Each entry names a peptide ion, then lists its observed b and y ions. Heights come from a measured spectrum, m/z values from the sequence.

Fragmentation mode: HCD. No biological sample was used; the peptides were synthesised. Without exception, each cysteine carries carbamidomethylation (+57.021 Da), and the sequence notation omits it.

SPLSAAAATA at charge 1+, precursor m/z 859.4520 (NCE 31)
185.09 270 b(2)
191.10 80 y(2)
298.18 909 b(3)
385.21 490 b(4)
456.25 569 b(5)
527.28 999 b(6)
598.32 759 b(7)
669.36 320 b(8)
770.40 70 b(9)

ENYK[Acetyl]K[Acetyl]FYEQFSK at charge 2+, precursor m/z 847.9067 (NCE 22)
147.11 90 y(1)
234.14 260 y(2)
244.09 100 b(2)
381.21 270 y(3)
407.16 80 b(3)
509.27 270 y(4)
577.26 180 b(4)
638.31 380 y(5)
644.83 260 y(9)^2
726.36 689 y(10)^2
731.34 10 b(10)^2
747.37 210 b(5)
783.39 70 y(11)^2
801.38 619 y(6)
894.44 150 b(6)
948.45 999 y(7)
1057.50 90 b(7)
1118.55 839 y(8)
1186.54 80 b(8)
1288.66 210 y(9)
1451.72 80 y(10)
1461.67 60 b(10)

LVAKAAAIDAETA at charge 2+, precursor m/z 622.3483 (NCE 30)
191.10 999 y(2)
213.16 320 b(2)
284.20 40 b(3)
320.15 40 y(3)
427.26 380 b(9)^2
462.78 260 b(10)^2
483.33 110 b(5)
554.37 200 b(6)
577.82 160 b(12)^2
625.40 230 b(7)
738.49 390 b(8)
853.51 430 b(9)
924.55 380 b(10)
1031.54 60 y(11)
1053.59 400 b(11)

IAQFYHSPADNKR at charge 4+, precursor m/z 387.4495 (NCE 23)
175.12 50 y(1)
185.13 130 b(2)
209.13 380 y(3)^2
266.65 10 y(4)^2
303.21 40 y(2)
308.83 20 y(8)^3
313.19 40 b(3)
350.69 180 y(6)^2
363.18 20 y(9)^3
394.21 160 y(7)^2
412.20 100 y(10)^3
417.26 60 y(3)
454.89 260 y(11)^3
462.74 240 y(8)^2
478.57 999 y(12)^3
532.28 60 y(4)
544.27 170 y(9)^2
565.77 10 b(10)^2
603.32 40 y(5)
617.80 809 y(10)^2
681.83 50 y(11)^2
700.37 130 y(6)
787.41 60 y(7)
924.46 10 y(8)

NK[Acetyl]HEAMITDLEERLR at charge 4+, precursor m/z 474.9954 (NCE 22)
276.13 40 b(4)^2
285.16 20 b(2)
287.18 40 y(4)^2
311.65 110 b(5)^2
344.52 50 y(8)^3
377.17 80 b(6)^2
382.22 70 y(9)^3
408.24 130 y(6)^2
422.21 20 b(3)
425.90 30 y(10)^3
433.71 40 b(7)^2
465.75 170 y(7)^2
484.24 10 b(8)^2
516.28 999 y(8)^2
538.28 60 y(13)^3
541.75 20 b(9)^2
551.26 20 b(4)
572.82 549 y(9)^2
594.98 80 y(14)^3
622.29 170 b(5)
673.86 20 y(11)^2
753.33 210 b(6)
866.42 20 b(7)

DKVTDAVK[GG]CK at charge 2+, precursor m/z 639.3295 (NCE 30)
147.11 120 y(1)
244.13 440 b(2)
307.14 170 y(2)
343.20 380 b(3)
444.25 100 b(4)
549.28 200 y(3)
559.27 130 b(5)
581.82 190 y(9)^2
630.31 330 b(6)
648.35 170 y(4)
719.39 300 y(5)
834.41 370 y(6)
935.46 999 y(7)
1034.53 789 y(8)

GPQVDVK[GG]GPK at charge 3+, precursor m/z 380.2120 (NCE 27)
147.11 90 y(1)
155.08 290 b(2)
244.17 250 y(2)
272.17 30 y(4)^2
283.14 220 b(3)
301.19 999 y(3)
321.70 40 y(5)^2
379.21 30 y(6)^2
382.21 150 b(4)
428.75 50 y(7)^2
492.78 10 y(8)^2
497.24 300 b(5)
541.30 90 y(9)^2
543.32 350 y(4)
596.30 100 b(6)
642.39 90 y(5)
757.42 140 y(6)
856.49 20 y(7)

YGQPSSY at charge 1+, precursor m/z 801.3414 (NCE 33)
182.08 70 y(1)
221.09 60 b(2)
269.11 210 y(2)
349.15 180 b(3)
356.15 120 y(3)
446.20 20 b(4)
453.20 999 y(4)
533.24 20 b(5)
581.26 20 y(5)
620.27 20 b(6)

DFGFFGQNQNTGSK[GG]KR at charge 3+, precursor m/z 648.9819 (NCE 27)
175.12 30 y(1)
263.10 190 b(2)
320.12 300 b(3)
467.19 80 b(4)
516.78 30 y(8)^2
573.80 100 y(9)^2
637.83 80 y(10)^2
666.34 669 y(11)^2
689.41 60 y(5)
739.88 999 y(12)^2
790.45 40 y(6)
813.41 220 y(13)^2
841.92 909 y(14)^2
904.50 50 y(7)
1032.55 30 y(8)